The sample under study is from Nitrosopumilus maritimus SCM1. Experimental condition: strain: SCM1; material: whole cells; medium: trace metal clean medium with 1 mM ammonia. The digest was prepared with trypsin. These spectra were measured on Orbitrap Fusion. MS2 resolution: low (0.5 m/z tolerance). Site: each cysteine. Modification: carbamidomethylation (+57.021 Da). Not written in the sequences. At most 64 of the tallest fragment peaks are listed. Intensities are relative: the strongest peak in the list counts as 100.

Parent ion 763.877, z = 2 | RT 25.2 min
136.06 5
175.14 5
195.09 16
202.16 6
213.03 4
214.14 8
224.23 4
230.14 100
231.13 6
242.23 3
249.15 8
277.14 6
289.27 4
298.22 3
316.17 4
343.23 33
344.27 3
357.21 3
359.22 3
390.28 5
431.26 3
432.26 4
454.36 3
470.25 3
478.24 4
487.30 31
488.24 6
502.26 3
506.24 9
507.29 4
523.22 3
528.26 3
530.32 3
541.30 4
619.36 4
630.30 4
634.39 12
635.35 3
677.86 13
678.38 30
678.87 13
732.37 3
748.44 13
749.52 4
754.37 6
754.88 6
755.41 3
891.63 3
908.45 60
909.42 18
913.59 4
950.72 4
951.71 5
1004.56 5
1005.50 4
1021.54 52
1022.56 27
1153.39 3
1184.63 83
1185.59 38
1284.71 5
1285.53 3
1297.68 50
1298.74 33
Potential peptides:
#1 TQIYICNFPTNR [99%]
Theoretical neutral mass: 1525.7347 Da; Share of listed intensity explained: 72%; Protein match: Zn-dependent hydrolase of the beta-lactamase fold-like protein (Nmar_0163, A9A1T8); Protein positions: 77-88; Protein's organism: Nitrosopumilus maritimus; Observed mass: 1525.739 Da
Interpreted peaks: [(136.06, "Y immonium"), (175.14, "y1"), (202.16, "a2"), (213.03, "b2-NH3"), (230.14, "b2"), (289.27, "y2"), (343.23, "b3"), (390.28, "y3"), (470.25, "y4-NH3"), (478.24, "a4"), (487.30, "y4"), (506.24, "b4"), (507.29, "b4 iso1"), (619.36, "b5"), (634.39, "y5"), (635.35, "y5 iso1"), (748.44, "y6"), (749.52, "y6 iso1"), (754.88, "p-H2O^2+"), (908.45, "y7"), (909.42, "y7 iso1"), (1004.56, "y8-NH3"), (1021.54, "y8"), (1184.63, "y9"), (1185.59, "y9 iso1"), (1297.68, "y10"), (1298.74, "y10 iso1")]